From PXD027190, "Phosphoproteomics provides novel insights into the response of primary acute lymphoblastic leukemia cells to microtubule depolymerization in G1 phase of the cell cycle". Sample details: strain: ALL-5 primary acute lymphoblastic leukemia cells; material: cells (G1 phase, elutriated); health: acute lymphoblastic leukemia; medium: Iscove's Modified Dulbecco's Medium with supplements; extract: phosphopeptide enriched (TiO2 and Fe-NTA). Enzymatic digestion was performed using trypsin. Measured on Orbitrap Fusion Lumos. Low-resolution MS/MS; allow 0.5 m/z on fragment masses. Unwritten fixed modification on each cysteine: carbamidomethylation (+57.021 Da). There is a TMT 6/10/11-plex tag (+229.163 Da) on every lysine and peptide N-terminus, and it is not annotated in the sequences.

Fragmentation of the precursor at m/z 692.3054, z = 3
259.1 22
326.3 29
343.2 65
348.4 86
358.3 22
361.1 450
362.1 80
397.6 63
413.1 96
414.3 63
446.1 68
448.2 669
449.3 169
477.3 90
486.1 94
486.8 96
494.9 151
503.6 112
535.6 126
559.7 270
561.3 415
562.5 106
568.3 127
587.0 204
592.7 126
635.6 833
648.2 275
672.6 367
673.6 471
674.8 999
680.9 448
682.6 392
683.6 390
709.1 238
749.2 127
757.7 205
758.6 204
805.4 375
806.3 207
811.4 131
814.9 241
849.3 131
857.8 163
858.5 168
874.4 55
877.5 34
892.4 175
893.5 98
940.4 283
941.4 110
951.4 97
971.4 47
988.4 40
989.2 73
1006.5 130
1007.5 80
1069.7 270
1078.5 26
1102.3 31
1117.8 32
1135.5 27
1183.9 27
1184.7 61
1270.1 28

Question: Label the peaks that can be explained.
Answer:
343.2,y3-18
361.1,y3
362.1,y3 iso1
448.2,y4
449.3,y4 iso1
494.9,y9-18(2+)
503.6,y9(2+)
561.3,y5
568.3,y10(2+)
587.0,b9-98(2+)
592.7,b8(2+)
635.6,b9(2+)
709.1,b11-98(2+)
757.7,b11(2+)
805.4,y7
806.3,y7 iso1
811.4,b5
857.8,b13(2+)
874.4,y8-18
877.5,b14-18(2+)
892.4,y8
893.5,y8 iso1
940.4,b6
941.4,b6 iso1
951.4,b15(2+)
971.4,b7-98
988.4,y9-18
1006.5,y9
1007.5,y9 iso1
1135.5,y10

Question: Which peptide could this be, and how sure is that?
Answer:
1. AIS[+79.9663]ETEENSDELSGER: highly likely
2. AISET[+79.9663]EENSDELSGER: less likely
Same sequence; the site is what is uncertain.

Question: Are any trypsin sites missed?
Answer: Missed sites: 0.

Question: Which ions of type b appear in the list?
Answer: b5, b6, b8, b9, b11, b13 and b15.

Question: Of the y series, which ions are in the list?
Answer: y3, y4, y5, y7, y8, y9 and y10.

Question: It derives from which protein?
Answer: E3 ubiquitin-protein ligase Mdm2 (MDM2, Q00987), residues 164 to 179.